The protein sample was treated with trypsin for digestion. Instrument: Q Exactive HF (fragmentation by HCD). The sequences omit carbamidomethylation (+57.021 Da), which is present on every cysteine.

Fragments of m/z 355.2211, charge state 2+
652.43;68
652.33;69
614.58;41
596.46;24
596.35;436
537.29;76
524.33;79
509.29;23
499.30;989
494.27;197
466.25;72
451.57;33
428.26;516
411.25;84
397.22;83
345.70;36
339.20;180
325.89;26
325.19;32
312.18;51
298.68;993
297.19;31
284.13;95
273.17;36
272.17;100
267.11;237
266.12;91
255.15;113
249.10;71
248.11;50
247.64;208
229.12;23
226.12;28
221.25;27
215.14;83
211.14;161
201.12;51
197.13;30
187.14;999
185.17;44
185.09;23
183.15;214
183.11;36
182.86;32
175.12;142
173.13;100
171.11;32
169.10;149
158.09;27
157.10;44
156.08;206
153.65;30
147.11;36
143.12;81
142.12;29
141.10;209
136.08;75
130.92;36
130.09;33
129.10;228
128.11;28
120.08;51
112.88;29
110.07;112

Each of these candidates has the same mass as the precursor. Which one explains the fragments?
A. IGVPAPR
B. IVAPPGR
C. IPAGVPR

The answer is C.

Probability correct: 0.99
Fragment assignments:
129.10  int(GV-CO)
141.10  int(PA-CO)
157.10  int(GV)
158.09  y(1)-NH3
169.10  int(PA)
175.12  y(1)
183.15  a(2)
197.13  int(VP)
211.14  b(2)
226.12  int(PAG)
255.15  y(2)-NH3
272.17  y(2)
298.68  y(6)++
325.19  int(PAGV)
339.20  b(4)
428.26  y(4)
499.30  y(5)
596.35  y(6)